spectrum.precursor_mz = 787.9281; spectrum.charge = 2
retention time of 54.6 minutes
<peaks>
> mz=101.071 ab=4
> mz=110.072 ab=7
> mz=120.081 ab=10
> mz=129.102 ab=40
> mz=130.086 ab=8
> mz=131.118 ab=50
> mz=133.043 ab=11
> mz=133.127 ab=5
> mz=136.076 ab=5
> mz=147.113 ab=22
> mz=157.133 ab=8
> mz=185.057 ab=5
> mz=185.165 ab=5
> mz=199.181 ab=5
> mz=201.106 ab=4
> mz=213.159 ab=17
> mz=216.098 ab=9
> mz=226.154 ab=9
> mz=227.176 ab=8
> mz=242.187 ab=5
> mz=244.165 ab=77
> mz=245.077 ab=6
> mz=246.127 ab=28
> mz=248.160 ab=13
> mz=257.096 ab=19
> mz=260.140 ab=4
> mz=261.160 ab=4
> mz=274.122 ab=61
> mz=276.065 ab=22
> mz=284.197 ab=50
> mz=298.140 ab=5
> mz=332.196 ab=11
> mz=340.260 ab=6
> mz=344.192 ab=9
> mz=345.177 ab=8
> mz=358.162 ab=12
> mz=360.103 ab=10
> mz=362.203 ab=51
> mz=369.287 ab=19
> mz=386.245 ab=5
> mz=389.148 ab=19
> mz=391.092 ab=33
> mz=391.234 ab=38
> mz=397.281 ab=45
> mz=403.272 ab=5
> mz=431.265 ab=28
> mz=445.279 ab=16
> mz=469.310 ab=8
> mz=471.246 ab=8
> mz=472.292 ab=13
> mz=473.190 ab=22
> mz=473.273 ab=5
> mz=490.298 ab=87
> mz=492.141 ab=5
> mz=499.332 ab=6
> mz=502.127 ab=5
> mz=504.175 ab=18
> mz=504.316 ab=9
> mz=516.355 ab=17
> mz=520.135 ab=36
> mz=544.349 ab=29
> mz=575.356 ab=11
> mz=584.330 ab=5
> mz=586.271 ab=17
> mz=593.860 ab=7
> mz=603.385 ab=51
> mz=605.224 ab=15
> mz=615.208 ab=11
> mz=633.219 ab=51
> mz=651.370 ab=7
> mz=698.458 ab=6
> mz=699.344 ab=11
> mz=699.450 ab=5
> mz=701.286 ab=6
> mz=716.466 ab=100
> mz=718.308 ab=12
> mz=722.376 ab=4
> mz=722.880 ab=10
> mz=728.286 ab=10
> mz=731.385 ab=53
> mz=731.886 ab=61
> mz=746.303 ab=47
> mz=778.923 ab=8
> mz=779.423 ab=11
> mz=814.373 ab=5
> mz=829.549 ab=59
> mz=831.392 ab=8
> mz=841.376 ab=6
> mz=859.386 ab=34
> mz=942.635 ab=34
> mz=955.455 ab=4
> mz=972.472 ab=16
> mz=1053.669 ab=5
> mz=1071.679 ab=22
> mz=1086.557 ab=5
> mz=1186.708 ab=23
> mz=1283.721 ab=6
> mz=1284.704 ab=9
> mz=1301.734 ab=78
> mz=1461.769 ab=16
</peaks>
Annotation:
ion	m/z
y1 +K	147.113
y2 +T	248.160
y3 +N	362.203
y4 +K	490.298
y5 +I	603.385
y6 +L	716.466
y7 +I	829.549
y8 +L	942.635
y9 +E	1071.679
y10 +D	1186.708
y10^2	593.860
y11 +D	1301.734
y11^2	651.370
y12 +C[Carbamidomethyl]	1461.769
y12^2	731.385
b2 +IC[Carbamidomethyl]	274.122
b3 +D	389.148
b4 +D	504.175
b5 +E	633.219
b6 +L	746.303
b7 +I	859.386
b8 +L	972.472
y1-H2O	129.102
y1-NH3	130.086
y3-H2O	344.192
y3-NH3	345.177
y4-H2O	472.292
y4-NH3	473.273
y6-H2O	698.458
y9-H2O	1053.669
y11-H2O	1283.721
y11-NH3	1284.704
y12-H2O^2	722.376
b5-H2O	615.208
b6-H2O	728.286
b7-H2O	841.376
a2	246.127
a5	605.224
a6	718.308
a7	831.392
parent-H2O^2	778.923
int. LI-CO	199.181
int. NT	216.098
int. LI	227.176
int. IK	242.187
int. DE	245.077
int. C[Carbamidomethyl]D	276.065
int. LIL	340.260
int. DEL	358.162
int. DDE	360.103
int. C[Carbamidomethyl]DD	391.092
int. DELI	471.246
int. DDEL	473.190
int. C[Carbamidomethyl]DDE	520.135
immonium C(cam)	133.043
y12^2 M+1	731.886
parent-H2O^2 M+1	779.423
Plausible peptides: {"IC[Carbamidomethyl]DDELILIKNTK": "almost certain"}
Modified residues: carbamidomethylation on C2; Chemical formula: C68H119N17O23S; Share of listed intensity explained: 69%; Backbone bonds with an ion: 12 of 12; Protein's organism: Homo sapiens; Measured neutral mass: 1573.842 Da; Order not fixed by the main ion series: none

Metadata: The material is from Homo sapiens. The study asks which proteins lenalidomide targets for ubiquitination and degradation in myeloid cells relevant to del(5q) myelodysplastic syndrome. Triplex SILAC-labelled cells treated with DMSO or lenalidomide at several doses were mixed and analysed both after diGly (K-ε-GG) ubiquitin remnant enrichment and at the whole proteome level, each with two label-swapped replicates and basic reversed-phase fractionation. Conditions of this sample: extract: whole proteome; method: triplex SILAC (light/medium/heavy), basic reversed-phase fractionation, Q Exactive; silac mix: light DMSO, medium lenalidomide 1 uM, heavy lenalidomide 10 uM; fraction: 03. Cleaved with trypsin. For these spectra the fragmentation method was HCD.